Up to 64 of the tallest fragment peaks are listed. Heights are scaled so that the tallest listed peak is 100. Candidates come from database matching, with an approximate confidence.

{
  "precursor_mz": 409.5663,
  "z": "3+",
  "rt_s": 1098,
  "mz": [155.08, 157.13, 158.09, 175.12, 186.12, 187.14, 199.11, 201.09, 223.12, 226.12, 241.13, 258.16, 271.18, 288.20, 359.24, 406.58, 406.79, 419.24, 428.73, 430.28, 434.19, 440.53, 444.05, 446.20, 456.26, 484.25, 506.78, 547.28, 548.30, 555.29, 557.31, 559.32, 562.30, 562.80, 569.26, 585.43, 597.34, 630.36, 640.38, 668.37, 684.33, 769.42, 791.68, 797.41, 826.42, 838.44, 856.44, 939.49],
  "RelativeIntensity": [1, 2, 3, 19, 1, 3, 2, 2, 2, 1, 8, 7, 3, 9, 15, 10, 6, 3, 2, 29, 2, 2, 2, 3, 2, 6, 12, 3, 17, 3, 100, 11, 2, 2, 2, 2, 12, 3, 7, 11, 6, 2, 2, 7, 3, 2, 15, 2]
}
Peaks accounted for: 158.09 [y1-NH3]; 175.12 [y1]; 186.12 [b3²⁺]; 187.14 [a2]; 201.09 [int(EA)]; 258.16 [int(TR)]; 271.18 [y2-NH3]; 288.20 [y2]; 359.24 [y3]; 428.73 [y8²⁺]; 430.28 [y4]; 484.25 [int(TRPE)]; 506.78 [y9²⁺]; 548.30 [y10-H2O²⁺]; 557.31 [y10²⁺]; 559.32 [y5]; 569.26 [int(PEAEAA)]; 597.34 [b5]; 630.36 [y6]; 640.38 [a6]; 668.37 [b6]; 769.42 [a7]; 797.41 [b7]; 838.44 [y8-H2O]; 856.44 [y8]; 939.49 [b9]
ID: ITRPEAEAALR
Est. probability: 0.99
PTMs: none
Monoisotopic mass: 1225.6779 Da
Intensity explained: 81%
Backbone bonds with an ion: 9 of 10
Protein: Lymphocyte cytosolic protein 2 (LCP2, Q13094)
Position in protein: 427-437

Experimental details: Species sampled: Homo sapiens. Recorded for this sample: strain: HEK293T; material: virus-like particles; genotype: GAG-unrelated bait (control). Fragmentation used: HCD.